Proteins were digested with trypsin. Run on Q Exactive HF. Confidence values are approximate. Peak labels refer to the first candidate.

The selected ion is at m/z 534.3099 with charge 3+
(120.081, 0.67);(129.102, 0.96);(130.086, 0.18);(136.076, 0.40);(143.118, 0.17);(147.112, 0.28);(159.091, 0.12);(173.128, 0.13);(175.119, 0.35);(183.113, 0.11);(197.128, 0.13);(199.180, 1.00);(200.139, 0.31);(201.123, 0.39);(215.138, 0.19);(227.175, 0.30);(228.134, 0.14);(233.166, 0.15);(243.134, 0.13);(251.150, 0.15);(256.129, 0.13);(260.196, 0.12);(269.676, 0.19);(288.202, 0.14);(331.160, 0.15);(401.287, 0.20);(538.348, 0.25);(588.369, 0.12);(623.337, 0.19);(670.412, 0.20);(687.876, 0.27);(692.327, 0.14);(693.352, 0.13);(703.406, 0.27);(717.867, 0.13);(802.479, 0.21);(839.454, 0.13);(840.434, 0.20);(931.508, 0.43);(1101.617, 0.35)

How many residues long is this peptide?
Residue count: 15.

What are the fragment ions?
y1 +K = 147.11, y2 +L = 260.20, y5 +AEK = 588.37, y6 +D = 703.41, y8 +EV = 931.51, y10 +GI = 1101.62, y13²⁺ +SSV = 687.88, b2 +IL = 227.18, b7 = 670.41, y1-H2O = 129.10, y1-NH3 = 130.09, a2 = 199.18, internal SSVG = 331.16

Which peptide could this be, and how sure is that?
ILSSVGIEVDAEKLK (99%)

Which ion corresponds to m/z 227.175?
m/z 227.175: b2, the first 2 residues (IL), charge 1+.